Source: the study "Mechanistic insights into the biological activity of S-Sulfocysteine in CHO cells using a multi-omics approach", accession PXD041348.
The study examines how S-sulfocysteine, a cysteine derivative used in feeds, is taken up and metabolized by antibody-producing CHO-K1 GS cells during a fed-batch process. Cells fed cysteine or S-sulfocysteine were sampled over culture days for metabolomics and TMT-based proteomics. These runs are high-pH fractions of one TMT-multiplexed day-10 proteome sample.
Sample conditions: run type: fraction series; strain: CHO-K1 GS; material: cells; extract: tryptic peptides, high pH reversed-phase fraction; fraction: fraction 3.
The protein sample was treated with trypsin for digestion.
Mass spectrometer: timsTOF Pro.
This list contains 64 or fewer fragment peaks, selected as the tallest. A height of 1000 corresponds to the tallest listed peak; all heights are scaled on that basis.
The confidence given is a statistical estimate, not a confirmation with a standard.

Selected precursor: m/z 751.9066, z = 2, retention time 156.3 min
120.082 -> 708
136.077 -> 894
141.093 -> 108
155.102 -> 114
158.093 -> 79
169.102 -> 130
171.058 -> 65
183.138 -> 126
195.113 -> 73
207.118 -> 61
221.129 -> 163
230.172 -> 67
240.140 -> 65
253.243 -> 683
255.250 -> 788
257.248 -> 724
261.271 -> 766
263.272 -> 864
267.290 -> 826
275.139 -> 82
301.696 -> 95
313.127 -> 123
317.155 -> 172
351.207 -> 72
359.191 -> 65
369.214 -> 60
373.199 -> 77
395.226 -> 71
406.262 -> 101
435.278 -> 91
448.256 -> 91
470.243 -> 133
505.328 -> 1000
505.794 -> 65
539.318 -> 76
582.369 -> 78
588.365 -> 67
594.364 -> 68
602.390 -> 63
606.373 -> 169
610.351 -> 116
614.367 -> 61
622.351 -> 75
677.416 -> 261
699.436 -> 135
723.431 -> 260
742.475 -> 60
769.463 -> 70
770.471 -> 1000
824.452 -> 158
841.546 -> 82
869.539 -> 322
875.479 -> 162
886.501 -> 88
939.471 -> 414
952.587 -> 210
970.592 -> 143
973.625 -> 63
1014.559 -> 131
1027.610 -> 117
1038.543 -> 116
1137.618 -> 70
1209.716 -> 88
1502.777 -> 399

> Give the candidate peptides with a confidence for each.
{"[+304.2071]-TVTAM[+15.9949]DVVYAL": "almost certain, 99%"}

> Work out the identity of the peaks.
m/z 406.262: b1
m/z 505.328: b2
m/z 606.373: b3
m/z 677.416: b4
m/z 824.452: b5
m/z 939.471: b6
m/z 1038.543: b7
m/z 1137.618: b8
m/z 588.365: b3-H2O
m/z 875.479: b6-CH4SO
m/z 136.077: imm Y

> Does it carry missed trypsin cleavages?
Zero missed sites.

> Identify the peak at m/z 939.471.
m/z 939.471 is due to b6, that is, the first 6 residues (TVTAMD), charge 1+.